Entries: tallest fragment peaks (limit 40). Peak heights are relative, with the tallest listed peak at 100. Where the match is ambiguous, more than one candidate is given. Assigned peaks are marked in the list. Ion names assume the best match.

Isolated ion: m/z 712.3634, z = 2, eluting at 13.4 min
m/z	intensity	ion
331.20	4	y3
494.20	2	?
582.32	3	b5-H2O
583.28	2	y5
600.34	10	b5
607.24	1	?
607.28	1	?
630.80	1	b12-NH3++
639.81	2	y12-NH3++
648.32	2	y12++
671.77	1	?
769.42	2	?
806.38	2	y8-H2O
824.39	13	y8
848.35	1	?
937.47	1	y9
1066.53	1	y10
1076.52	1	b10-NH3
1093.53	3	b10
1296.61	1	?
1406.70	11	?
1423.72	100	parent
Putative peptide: KTQEIPSGHDPSK (0.99)
Mods: none
Mass error: +1.4 ppm
Matched intensity: 87%
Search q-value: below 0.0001
Source protein: Protease II PtrB (ptrB, A0A0H3C724)
Protein's organism: Caulobacter vibrioides
Measured neutral mass: 1422.712 Da

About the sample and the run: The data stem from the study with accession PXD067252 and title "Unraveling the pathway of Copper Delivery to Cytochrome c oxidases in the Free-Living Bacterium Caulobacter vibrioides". Sample origin: Caulobacter vibrioides NA1000. Recorded for this sample: strain: NA1000; material: whole cells. Protease used: trypsin. Acquisition instrument: timsTOF Pro.